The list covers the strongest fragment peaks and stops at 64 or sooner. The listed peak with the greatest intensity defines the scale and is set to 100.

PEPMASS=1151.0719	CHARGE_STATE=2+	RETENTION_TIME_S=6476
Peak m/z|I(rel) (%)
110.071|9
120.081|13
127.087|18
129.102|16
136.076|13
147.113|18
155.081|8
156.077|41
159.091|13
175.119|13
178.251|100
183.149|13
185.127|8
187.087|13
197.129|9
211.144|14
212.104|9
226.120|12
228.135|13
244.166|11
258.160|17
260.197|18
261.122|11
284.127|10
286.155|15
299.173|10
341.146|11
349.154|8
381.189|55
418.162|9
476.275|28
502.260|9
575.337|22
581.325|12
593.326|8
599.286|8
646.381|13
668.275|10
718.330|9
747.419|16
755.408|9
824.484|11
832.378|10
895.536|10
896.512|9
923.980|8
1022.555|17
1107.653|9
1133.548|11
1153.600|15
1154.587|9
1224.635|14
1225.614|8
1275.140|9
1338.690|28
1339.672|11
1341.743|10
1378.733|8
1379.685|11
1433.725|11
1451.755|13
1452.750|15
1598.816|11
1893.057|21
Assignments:
y1+ +K: 147.113
y2+ +L: 260.197
y4+ +TD: 476.275
y5+ +V: 575.337
y6+ +A: 646.381
y7+ +T: 747.419
y9+ +FQ: 1022.555
y10+ +M: 1153.600
y11+ +A: 1224.635
y12+ +N: 1338.690
y13+ +I: 1451.755
y14+ +F: 1598.816
b2+ +VW: 286.155
y1-H2O+: 129.102
y13-H2O+: 1433.725
b7-H2O+: 832.378
a2+: 258.160
int. INA: 299.173
int. NSF: 349.154
Imm-F: 120.081
Imm-W: 159.091
y13+ isotope: 1452.750
Call: VWTDNSFINAMFQTAVTDLK [90%]
Modifications: none; Theoretical neutral mass: 2300.1147 Da; Bond coverage: 13 of 19; Order taken from the database: V1-W2, T3-S6, F12-Q13, T17-D18

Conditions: The sample is from Moorella thermoacetica ATCC 39073. Sample details: strain: ATCC 39073. Proteins were subjected to digestion with trypsin. Instrument: Orbitrap Fusion Lumos; fragmentation: HCD.